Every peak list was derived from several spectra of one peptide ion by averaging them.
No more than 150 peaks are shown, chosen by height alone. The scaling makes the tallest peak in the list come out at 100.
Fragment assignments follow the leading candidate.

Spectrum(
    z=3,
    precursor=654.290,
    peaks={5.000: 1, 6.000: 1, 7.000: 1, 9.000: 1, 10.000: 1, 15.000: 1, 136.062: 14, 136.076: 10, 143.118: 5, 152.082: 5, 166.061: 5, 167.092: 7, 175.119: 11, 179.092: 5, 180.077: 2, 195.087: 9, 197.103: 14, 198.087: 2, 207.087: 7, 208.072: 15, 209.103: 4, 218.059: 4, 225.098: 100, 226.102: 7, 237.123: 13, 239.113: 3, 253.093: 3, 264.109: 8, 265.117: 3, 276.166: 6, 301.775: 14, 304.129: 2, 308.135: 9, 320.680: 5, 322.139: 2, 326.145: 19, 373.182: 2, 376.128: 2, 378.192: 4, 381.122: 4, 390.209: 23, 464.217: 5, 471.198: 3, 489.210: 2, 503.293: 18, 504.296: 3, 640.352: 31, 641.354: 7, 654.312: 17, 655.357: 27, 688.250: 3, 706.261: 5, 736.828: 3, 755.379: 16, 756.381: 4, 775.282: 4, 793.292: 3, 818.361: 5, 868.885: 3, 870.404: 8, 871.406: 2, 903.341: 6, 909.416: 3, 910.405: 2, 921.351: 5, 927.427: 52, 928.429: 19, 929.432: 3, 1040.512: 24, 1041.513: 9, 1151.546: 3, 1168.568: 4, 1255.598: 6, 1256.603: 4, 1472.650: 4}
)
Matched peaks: 175.119 [y1 +R]; 276.166 [y2 +T]; 390.209 [y3 +N]; 503.293 [y4 +I]; 640.352 [y5 +H]; 320.680 [y5++]; 755.379 [y6 +D]; 378.192 [y6++]; 870.404 [y7 +D]; 927.427 [y8 +G]; 464.217 [y8++]; 1040.512 [y9 +L]; 1168.568 [y10 +Q]; 1255.598 [y11 +S]; 1472.650 [y13 +GC[+57.0215]]; 736.828 [y13++]; 818.361 [y14++ +Y]; 868.885 [y15++ +T]; 225.098 [b2 +SH]; 326.145 [b3 +T]; 489.210 [b4 +Y]; 706.261 [b6 +GC[+57.0215]]; 793.292 [b7 +S]; 921.351 [b8 +Q]; 373.182 [y3-NH3]; 909.416 [y8-H2O]; 910.405 [y8-NH3]; 1151.546 [y10-NH3]; 207.087 [b2-H2O]; 308.135 [b3-H2O]; 471.198 [b4-H2O]; 688.250 [b6-H2O]; 775.282 [b7-H2O]; 903.341 [b8-H2O]; 197.103 [a2]; 218.059 [internal GC[+57.0215]]; 237.123 [internal TY-CO]; 239.113 [internal HT]; 253.093 [internal DH]; 265.117 [internal TY]; 304.129 [internal TYG-H2O]; 322.139 [internal TYG]; 376.128 [internal C[+57.0215]SQ]; 381.122 [internal YGC[+57.0215]]; 136.076 [imm. Y]; 226.102 [b2 M+1]; 504.296 [y4 M+1]; 641.354 [y5 M+1]; 756.381 [y6 M+1]; 871.406 [y7 M+1]; 928.429 [y8 M+1]; 929.432 [y8 M+2]; 1041.513 [y9 M+1]; 1256.603 [y11 M+1]
Top candidate: SHTYGC[+57.0215]SQLGDDHINTR
How sure: 99%
Next best: none close
Chemical formula: C79H121N27O30S; Intensity explained: 79%; Cleavages seen: 14 of 16; Taxon: Escherichia coli; Order taken from the database: S1-H2, G5-C6

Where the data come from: Taxon: Escherichia coli. The fragmentation method was HCD.